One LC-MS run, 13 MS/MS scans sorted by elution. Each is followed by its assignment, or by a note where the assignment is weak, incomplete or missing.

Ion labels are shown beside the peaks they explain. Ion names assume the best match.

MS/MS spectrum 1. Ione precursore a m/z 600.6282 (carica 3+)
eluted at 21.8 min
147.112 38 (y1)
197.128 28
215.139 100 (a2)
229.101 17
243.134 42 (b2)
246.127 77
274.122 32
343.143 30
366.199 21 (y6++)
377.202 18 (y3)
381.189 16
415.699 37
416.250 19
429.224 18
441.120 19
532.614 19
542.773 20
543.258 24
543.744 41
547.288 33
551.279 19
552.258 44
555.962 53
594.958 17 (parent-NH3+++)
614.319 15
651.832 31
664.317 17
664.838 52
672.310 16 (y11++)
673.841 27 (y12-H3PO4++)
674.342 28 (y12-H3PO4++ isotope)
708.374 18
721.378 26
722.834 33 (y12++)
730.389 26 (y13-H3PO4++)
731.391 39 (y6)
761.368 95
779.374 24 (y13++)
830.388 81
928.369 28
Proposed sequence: ELITTKDTS[Phospho]PEKTEK [65%]; ELITTKDT[Phospho]SPEKTEK [10%]; ELITT[Phospho]KDTSPEKTEK [10%]

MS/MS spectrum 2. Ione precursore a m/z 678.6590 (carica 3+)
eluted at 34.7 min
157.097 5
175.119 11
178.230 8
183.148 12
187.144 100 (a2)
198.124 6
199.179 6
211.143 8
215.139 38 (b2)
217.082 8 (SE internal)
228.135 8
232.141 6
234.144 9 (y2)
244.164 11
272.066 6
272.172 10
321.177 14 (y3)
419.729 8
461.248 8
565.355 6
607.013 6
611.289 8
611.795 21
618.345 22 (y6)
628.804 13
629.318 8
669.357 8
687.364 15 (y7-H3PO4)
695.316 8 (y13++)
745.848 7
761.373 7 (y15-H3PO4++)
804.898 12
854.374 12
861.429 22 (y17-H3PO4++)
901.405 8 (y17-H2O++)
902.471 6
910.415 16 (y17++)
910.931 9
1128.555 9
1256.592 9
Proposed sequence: TLLSETSSQSSKS[Phospho]PSLSSK [85%]

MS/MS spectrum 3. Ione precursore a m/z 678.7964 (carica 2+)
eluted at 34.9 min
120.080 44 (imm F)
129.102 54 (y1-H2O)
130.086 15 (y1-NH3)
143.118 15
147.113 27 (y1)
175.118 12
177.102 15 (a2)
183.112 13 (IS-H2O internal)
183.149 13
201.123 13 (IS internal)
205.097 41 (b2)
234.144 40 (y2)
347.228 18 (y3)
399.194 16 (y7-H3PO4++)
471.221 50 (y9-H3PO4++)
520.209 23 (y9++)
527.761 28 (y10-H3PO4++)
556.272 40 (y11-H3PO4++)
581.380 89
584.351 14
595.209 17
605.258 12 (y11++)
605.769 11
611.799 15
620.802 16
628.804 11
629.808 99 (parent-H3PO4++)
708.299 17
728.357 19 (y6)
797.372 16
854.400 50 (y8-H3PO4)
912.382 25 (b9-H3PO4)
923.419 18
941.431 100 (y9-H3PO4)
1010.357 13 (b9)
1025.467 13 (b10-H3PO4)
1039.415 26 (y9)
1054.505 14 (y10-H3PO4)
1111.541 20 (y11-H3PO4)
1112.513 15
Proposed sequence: FGISGS[Phospho]HEDLSK [98%]

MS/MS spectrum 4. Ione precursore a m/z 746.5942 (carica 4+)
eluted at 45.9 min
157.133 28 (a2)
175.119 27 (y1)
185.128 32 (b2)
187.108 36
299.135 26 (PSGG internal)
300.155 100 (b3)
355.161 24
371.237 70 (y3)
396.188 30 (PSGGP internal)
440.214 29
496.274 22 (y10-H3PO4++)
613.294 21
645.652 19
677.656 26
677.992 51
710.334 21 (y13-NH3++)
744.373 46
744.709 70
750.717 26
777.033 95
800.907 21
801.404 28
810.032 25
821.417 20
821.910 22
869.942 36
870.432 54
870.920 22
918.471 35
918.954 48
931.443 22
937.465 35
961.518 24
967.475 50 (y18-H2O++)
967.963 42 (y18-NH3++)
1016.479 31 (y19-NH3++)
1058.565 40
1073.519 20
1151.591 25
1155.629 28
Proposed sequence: LADVS[Phospho]APSGGPPPPHSPYSGPPSRGS[Phospho]PVR [15%]; LADVSAPS[Phospho]GGPPPPHSPYSGPPSRGS[Phospho]PVR [10%]; LADVSAPSGGPPPPHS[Phospho]PYSGPPSRGS[Phospho]PVR [10%]

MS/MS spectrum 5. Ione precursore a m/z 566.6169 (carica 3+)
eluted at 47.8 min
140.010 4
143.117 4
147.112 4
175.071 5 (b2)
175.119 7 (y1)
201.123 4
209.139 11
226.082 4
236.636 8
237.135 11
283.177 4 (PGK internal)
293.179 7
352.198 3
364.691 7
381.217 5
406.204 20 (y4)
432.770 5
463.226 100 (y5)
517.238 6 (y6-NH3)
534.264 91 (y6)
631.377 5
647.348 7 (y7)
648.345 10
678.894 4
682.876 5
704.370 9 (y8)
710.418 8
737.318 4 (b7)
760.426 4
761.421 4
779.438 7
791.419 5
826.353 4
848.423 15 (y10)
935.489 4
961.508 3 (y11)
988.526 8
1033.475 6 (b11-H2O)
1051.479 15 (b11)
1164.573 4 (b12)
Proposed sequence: SSS[Phospho]PGKLLGSGLAGGSSR [85%]

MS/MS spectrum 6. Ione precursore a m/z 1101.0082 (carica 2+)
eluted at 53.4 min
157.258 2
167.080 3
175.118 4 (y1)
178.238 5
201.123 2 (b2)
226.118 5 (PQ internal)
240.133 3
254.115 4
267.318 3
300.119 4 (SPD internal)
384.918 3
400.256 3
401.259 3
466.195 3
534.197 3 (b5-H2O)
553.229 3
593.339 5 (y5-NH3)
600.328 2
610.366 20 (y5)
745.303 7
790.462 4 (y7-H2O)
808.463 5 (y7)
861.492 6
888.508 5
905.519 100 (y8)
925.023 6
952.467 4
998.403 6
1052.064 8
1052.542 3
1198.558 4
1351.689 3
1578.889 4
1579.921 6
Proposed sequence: SLS[Phospho]PSPDSSTAADPPTPPQLR [50%]; SLSPS[Phospho]PDSSTAADPPTPPQLR [30%]

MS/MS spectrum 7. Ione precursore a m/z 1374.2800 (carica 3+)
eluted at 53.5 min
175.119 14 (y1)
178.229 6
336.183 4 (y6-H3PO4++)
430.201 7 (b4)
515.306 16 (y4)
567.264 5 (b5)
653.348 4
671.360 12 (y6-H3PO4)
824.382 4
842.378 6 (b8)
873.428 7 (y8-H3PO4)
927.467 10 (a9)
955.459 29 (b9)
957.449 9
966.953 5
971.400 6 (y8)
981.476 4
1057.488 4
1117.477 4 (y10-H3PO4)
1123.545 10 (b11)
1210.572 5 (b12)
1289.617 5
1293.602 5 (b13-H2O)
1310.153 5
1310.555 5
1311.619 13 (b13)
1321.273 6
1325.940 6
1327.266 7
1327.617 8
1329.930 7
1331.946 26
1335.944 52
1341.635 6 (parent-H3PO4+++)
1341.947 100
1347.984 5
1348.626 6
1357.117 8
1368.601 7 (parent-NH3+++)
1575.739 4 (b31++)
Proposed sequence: SRGEHSSTLPASTPSYTSGTSPTSLSSLEEDSDSS[Phospho]PSRR [75%]; SRGEHSSTLPASTPSYTSGTSPTSLSSLEEDSDS[Phospho]SPSRR [10%]

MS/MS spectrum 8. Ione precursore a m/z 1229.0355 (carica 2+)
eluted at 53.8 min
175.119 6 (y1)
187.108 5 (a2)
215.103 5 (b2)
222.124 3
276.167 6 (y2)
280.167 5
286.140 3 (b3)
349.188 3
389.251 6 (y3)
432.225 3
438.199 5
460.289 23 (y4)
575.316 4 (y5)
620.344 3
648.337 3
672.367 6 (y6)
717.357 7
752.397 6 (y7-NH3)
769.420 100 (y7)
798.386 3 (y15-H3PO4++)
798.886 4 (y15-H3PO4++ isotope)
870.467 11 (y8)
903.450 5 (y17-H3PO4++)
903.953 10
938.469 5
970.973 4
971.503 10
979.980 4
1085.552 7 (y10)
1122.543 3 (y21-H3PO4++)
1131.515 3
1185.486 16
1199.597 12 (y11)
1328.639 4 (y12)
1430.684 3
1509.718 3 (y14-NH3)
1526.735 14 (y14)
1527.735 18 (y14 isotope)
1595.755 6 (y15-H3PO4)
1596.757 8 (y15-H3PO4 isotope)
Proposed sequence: DVATS[Phospho]PIS[Phospho]PTENNTTPPDALTR [75%]; DVAT[Phospho]SPIS[Phospho]PTENNTTPPDALTR [20%]

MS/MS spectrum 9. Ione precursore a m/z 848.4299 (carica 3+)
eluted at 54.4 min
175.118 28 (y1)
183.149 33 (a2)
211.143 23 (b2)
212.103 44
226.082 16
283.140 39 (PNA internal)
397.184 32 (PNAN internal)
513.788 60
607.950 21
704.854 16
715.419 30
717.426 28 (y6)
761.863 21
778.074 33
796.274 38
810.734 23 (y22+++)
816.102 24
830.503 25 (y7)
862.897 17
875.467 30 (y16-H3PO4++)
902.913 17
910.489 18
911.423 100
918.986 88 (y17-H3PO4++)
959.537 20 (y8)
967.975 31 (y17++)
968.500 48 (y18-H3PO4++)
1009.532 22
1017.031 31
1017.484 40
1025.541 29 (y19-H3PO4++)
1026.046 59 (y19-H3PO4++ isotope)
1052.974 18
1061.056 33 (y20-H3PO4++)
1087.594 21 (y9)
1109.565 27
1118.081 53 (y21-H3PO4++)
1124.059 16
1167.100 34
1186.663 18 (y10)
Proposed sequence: IPNANVSGSHRGS[Phospho]VQELSTIQIR [55%]; IPNANVSGS[Phospho]HRGSVQELSTIQIR [40%]

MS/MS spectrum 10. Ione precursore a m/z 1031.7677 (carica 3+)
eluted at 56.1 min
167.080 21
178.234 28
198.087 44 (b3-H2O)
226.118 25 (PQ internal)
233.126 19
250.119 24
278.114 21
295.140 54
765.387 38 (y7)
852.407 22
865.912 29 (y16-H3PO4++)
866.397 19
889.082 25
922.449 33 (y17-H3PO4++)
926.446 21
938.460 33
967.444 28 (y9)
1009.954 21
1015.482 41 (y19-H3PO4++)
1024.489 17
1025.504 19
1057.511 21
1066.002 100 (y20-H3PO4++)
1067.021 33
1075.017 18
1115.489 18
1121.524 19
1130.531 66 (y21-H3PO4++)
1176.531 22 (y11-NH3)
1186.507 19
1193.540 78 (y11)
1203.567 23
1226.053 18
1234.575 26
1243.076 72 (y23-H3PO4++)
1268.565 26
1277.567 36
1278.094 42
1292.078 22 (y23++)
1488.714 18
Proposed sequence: GSAQS[Phospho]PQETGEISRPQS[Phospho]PESDRDIFGAS [60%]; GS[Phospho]AQSPQETGEISRPQS[Phospho]PESDRDIFGAS [15%]; GSAQS[Phospho]PQETGEIS[Phospho]RPQSPESDRDIFGAS [10%]

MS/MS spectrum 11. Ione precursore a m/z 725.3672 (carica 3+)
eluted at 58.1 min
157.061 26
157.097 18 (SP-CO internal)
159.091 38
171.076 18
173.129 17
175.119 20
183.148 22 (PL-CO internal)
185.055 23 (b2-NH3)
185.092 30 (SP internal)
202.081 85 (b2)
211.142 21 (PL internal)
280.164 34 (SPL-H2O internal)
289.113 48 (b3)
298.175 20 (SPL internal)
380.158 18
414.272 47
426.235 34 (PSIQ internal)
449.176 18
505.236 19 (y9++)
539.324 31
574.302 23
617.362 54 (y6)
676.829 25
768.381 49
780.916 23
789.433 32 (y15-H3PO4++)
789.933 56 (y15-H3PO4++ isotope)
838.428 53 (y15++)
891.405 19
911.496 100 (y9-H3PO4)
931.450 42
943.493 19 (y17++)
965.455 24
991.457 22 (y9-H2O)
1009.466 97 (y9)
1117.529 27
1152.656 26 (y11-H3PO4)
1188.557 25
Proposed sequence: SNSPLPSIQLQPQS[Phospho]PSASKK [90%]

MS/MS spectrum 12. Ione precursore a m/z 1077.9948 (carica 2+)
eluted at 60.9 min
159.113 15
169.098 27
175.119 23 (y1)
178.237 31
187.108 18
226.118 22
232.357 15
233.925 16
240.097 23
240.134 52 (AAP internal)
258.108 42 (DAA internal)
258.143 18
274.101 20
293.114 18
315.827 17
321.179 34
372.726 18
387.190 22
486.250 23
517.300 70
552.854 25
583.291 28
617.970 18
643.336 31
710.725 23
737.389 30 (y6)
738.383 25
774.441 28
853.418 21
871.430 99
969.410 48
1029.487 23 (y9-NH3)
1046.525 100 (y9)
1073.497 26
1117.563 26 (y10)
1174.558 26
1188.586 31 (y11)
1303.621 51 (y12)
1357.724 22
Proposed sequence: NSSS[Phospho]PVSLDAAPPDSVNVYR [50%]; NSSSPVS[Phospho]LDAAPPDSVNVYR [20%]; NSS[Phospho]SPVSLDAAPPDSVNVYR [10%]; NS[Phospho]SSPVSLDAAPPDSVNVYR [5%]

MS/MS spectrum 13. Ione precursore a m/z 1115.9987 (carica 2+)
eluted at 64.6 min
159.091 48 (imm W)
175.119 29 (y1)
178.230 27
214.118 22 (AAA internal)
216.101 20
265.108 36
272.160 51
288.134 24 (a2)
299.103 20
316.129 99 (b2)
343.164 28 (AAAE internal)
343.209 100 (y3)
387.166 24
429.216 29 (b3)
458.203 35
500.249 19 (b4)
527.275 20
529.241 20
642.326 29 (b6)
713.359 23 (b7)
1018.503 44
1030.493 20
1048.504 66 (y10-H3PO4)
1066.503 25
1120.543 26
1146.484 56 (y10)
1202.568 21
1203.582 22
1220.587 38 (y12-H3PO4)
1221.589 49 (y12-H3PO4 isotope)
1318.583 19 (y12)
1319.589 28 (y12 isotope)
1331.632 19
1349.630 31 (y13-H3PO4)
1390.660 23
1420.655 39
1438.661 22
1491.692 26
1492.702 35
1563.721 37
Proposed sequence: WEIAAAAAETAPTSTYSS[Phospho]PAR [80%]; WEIAAAAAETAPTSTYS[Phospho]SPAR [5%]

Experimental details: The sample was sourced from Mus musculus. Protease: trypsin. Acquired on Orbitrap Fusion Lumos with HCD.